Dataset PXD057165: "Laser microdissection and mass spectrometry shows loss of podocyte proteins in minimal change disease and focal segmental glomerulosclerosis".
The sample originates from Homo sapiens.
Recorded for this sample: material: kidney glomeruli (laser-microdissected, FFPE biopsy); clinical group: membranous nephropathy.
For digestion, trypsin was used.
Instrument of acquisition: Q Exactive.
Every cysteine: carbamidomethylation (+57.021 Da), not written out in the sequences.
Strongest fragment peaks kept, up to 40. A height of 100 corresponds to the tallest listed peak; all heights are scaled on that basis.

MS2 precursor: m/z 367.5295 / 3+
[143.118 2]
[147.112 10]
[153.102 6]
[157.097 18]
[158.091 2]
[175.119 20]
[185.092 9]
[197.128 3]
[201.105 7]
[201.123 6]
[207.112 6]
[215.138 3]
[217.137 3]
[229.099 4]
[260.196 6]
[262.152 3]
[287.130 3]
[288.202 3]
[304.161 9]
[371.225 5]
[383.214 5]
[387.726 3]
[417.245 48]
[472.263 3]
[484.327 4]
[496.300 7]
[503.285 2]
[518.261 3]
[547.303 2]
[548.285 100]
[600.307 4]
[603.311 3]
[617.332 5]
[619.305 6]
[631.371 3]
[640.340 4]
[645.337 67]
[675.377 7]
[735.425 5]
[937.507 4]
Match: YYVDSVK(+14.02)GR, doubtful; YYVD(+14.02)SVKGR, doubtful
Precursor neutral mass: 1099.567 Da
Fragment assignments (top candidate):
[143.118 2] [n/a]
[147.112 10] [n/a]
[153.102 6] [n/a]
[157.097 18] [n/a]
[158.091 2] [y1-NH3]
[175.119 20] [y1]
[185.092 9] [n/a]
[197.128 3] [n/a]
[201.105 7] [n/a]
[201.123 6] [n/a]
[207.112 6] [n/a]
[215.138 3] [n/a]
[217.137 3] [n/a]
[229.099 4] [n/a]
[260.196 6] [n/a]
[262.152 3] [n/a]
[287.130 3] [n/a]
[288.202 3] [n/a]
[304.161 9] [n/a]
[371.225 5] [n/a]
[383.214 5] [n/a]
[387.726 3] [y7++]
[417.245 48] [n/a]
[472.263 3] [n/a]
[484.327 4] [n/a]
[496.300 7] [n/a]
[503.285 2] [n/a]
[518.261 3] [n/a]
[547.303 2] [n/a]
[548.285 100] [n/a]
[600.307 4] [n/a]
[603.311 3] [n/a]
[617.332 5] [n/a]
[619.305 6] [n/a]
[631.371 3] [n/a]
[640.340 4] [n/a]
[645.337 67] [n/a]
[675.377 7] [y6]
[735.425 5] [n/a]
[937.507 4] [y8]